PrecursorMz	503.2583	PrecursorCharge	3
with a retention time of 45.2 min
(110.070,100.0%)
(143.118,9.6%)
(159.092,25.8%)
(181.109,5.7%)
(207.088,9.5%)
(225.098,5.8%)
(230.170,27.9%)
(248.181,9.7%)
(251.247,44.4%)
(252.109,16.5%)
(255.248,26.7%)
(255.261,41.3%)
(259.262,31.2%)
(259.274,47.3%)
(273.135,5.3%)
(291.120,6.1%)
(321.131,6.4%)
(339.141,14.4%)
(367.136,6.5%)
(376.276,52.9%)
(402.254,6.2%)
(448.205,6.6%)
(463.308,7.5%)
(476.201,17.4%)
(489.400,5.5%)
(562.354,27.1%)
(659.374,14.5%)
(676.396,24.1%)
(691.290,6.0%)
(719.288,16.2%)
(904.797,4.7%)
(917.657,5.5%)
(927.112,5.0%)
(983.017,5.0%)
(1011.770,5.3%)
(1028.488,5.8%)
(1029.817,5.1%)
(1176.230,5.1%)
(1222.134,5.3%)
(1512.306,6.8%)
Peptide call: HNSHADGINWK[+229.1629] (0.99)
Formula: C63[13C]4H99N20[15N]O19; Intensity explained: 55%; Backbone bonds with an ion: 7 of 10; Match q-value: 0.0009; Neutral mass: 1506.753 Da
Ion assignments: Imm-H (110.070), Imm-W (159.092), int. SH-18 (207.088), int. SH (225.098), intact tag (230.170), b2 (252.109), b3-18 (321.131), b3 (339.141), y1 (376.276), a4 (448.205), b4 (476.201), y2 (562.354), y3-17 (659.374), y3 (676.396), a7 (691.290), b7 (719.288)

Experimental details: Sample source (organism): Mytilus galloprovincialis. Digested with trypsin. Analysis was carried out on LTQ Orbitrap Elite.